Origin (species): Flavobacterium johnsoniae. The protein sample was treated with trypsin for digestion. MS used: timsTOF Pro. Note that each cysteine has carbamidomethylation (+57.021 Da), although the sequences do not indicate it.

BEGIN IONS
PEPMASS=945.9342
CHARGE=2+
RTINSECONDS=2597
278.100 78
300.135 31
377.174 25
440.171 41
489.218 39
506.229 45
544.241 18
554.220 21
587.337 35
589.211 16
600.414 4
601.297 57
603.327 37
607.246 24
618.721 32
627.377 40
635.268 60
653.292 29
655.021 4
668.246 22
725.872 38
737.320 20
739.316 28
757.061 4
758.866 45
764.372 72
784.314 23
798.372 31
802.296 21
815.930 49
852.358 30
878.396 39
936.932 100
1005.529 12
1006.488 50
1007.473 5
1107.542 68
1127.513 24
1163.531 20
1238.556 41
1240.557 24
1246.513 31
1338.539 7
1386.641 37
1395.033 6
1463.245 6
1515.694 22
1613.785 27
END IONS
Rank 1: YNVEFMTQ[Deamidated]IYNDQPK
P(correct): 0.85
PTMs: deamidation on Q8
Elemental formula: C85H123N19O28S
Intensity explained: 34%
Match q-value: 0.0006
Precursor neutral mass: 1889.854 Da
Stretches of unproven order: Y1-E4, Q8-I9, N11-K15
Peak annotations:
b4	506.229
y5	601.297
b5	653.292
y6	764.372
y13-H2O++	798.372
precursor-H2O++	936.932
y8	1006.488
y9	1107.542
b9	1127.513
y10	1238.556